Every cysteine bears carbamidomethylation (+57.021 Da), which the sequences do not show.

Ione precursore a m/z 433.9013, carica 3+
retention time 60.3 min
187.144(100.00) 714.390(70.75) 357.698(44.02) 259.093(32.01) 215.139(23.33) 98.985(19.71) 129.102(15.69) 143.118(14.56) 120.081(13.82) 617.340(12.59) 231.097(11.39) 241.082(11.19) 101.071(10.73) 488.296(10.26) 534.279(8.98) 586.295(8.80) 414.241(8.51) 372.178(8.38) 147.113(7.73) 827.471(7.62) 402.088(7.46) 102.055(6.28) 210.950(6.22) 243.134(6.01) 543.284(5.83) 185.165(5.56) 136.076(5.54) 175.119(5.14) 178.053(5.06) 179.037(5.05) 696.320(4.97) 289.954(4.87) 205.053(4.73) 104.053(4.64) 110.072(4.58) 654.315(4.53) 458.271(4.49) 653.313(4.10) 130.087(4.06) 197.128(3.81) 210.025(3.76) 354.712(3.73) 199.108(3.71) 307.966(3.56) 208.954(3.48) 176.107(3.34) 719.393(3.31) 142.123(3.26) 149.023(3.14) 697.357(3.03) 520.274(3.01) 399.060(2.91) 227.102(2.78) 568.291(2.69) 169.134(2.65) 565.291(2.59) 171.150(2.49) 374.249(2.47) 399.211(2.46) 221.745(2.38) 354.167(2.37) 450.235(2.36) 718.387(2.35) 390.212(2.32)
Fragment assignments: 102.055 = immonium E | 129.102 = y1-18 | 130.087 = y1-17 | 147.113 = y1 | 187.144 = a2 | 197.128 = b2-18 | 199.108 = int. PE-28 | 215.139 = b2 | 227.102 = int. PE | 231.097 = int. EE-28 | 241.082 = int. EE-18 | 243.134 = int. LE | 259.093 = int. EE | 354.167 = int. LEE-18 | 357.698 = y6^2+ | 372.178 = int. LEE | 374.249 = y3 | 414.241 = y7^2+ | 488.296 = y4 | 534.279 = y9-18^2+ | 543.284 = y9^2+ | 617.340 = y5 | 714.390 = y6 | 827.471 = y7
Leading candidate: TLEELPENARK
ID confidence: very high, 99%
Formula: C55H94N16O20
Theoretical neutral mass: 1298.6830 Da
Error: -0.7 ppm
From protein: Adenylosuccinate synthetase (purA, P65884)
Protein's organism: Staphylococcus aureus
Order not shown by the fragments: T1-L2, A9-R10

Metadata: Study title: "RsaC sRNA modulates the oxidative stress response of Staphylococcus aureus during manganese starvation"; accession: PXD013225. The sample analysed here came from Staphylococcus aureus. Experimental condition: material: cytoplasmic proteins; method: label-free nanoLC-MS/MS. Protease: trypsin.